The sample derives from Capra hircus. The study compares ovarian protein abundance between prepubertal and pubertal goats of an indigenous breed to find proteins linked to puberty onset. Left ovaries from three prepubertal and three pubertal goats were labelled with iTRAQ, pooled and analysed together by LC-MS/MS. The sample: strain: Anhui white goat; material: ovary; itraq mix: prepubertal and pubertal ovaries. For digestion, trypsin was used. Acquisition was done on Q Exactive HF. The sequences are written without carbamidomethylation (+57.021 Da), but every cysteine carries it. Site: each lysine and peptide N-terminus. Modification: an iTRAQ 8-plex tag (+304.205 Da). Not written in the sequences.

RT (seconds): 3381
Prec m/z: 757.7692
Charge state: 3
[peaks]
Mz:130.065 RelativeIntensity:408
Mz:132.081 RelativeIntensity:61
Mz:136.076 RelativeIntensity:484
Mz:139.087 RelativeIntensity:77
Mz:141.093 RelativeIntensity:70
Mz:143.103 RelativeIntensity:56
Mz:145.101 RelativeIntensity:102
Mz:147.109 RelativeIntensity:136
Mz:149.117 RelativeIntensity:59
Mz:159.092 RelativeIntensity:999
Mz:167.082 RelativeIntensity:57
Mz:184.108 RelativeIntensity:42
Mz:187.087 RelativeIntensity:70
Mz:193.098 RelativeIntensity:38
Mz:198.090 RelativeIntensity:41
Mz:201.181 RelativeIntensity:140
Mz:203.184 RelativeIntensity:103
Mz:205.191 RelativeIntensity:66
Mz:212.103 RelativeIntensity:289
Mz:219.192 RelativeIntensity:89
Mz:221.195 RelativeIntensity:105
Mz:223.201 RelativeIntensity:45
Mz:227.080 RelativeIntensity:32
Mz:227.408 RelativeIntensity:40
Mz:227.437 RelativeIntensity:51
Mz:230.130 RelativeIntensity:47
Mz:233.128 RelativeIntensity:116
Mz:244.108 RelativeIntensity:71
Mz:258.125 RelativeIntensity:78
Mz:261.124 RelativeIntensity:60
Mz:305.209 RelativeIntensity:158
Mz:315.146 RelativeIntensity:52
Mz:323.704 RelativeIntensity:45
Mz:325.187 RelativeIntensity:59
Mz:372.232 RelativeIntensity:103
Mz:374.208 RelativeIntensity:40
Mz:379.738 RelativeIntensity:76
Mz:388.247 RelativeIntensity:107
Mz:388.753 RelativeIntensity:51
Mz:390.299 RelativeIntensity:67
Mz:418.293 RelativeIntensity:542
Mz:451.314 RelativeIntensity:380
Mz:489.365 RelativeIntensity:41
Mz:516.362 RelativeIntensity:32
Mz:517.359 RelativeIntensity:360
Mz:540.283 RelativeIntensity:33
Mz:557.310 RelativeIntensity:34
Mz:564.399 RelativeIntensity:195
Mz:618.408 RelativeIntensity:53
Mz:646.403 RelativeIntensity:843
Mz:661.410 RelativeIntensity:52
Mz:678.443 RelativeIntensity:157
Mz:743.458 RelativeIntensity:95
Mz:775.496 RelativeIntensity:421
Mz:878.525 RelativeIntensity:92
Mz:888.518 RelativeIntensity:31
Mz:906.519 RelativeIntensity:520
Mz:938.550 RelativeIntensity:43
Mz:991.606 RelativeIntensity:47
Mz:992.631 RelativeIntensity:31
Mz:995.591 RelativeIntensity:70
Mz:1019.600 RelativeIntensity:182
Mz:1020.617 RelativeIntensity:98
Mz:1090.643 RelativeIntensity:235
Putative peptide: IVEPYIAWGYPNLK, 99%
Modified residues: only the fixed ones
Chemical formula: C96[13C]14H167N23[15N]2O26
Share of listed intensity explained: 74%
Neutral mass: 2270.286 Da
Fragment ions:
m/z 136.076: imm(Y)
m/z 159.092: imm(W)
m/z 184.108: internal-PN-CO
m/z 212.103: internal-PN
m/z 233.128: internal-PY-CO
m/z 244.108: internal-WG
m/z 261.124: internal-PY
m/z 305.209: whole tag
m/z 315.146: internal-AWG
m/z 325.187: internal-PNL
m/z 374.208: internal-PYI
m/z 379.738: y4-NH3²⁺
m/z 388.247: y4²⁺
m/z 390.299: a1
m/z 418.293: b1
m/z 451.314: y1
m/z 489.365: a2
m/z 517.359: b2
m/z 564.399: y2
m/z 618.408: a3
m/z 646.403: b3
m/z 661.410: y3-NH3
m/z 678.443: y3
m/z 743.458: b4
m/z 775.496: y4
m/z 878.525: a5
m/z 888.518: b5-H2O
m/z 906.519: b5
m/z 938.550: y5
m/z 991.606: a6
m/z 995.591: y6
m/z 1019.600: b6
m/z 1090.643: b7